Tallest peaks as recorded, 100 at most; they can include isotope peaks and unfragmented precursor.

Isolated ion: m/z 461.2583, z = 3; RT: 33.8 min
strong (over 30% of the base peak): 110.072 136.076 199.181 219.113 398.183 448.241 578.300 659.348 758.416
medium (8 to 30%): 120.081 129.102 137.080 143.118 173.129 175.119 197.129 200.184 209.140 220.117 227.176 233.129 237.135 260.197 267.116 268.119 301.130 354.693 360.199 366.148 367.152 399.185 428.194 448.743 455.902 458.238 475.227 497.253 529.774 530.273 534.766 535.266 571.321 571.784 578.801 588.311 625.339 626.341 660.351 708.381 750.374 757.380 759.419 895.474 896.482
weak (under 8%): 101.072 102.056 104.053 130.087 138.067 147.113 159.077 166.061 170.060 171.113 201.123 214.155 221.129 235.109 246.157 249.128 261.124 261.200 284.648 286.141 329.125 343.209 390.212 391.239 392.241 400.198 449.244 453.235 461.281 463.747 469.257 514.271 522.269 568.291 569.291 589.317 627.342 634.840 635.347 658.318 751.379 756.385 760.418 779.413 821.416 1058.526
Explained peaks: 175.119 -> y1 +R, 246.157 -> y2 +A, 360.199 -> y3 +N, 475.227 -> y4 +D, 588.311 -> y5 +L, 659.348 -> y6 +A, 758.416 -> y7 +V, 895.474 -> y8 +H, 448.241 -> y8^2, 529.774 -> y9^2 +Y, 578.300 -> y10^2 +P, 634.840 -> y11^2 +L, 227.176 -> b2 +IL, 569.291 -> y10-H2O^2, 199.181 -> a2, 143.118 -> int. VA-CO, 171.113 -> int. VA, 209.140 -> int. HV-CO, 233.129 -> int. PY-CO, 237.135 -> int. HV, 261.124 -> int. PY, 301.130 -> int. YH, 398.183 -> int. PYH, 400.198 -> int. YHV, 497.253 -> int. PYHV, 568.291 -> int. PYHVA, 110.072 -> imm H, 136.076 -> imm Y, 137.080 -> imm Y 13C, 200.184 -> a2 13C, 399.185 -> int. PYH 13C, 448.743 -> y8^2 13C, 449.244 -> y8^2 13C2, 530.273 -> y9^2 13C, 578.801 -> y10^2 13C, 589.317 -> y5 13C, 635.347 -> y11^2 13C, 660.351 -> y6 13C, 759.419 -> y7 13C, 760.418 -> y7 13C2, 896.482 -> y8 13C
Putative peptide: ILPYHVALDNAR (0.99)
Modified residues: none
Formula: C63H100N18O17
Calculated mass: 1380.7514 Da
Precursor error: +1.2 ppm
Bonds covered: 11 of 11
Organism: Photorhabdus laumondii
Measured neutral mass: 1380.753 Da
Peptide ends: one end was not made by the enzyme
Order taken from the database: none

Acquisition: Sampled organism(s): Photorhabdus laumondii. Digestion: trypsin. Spectrometer: Q Exactive.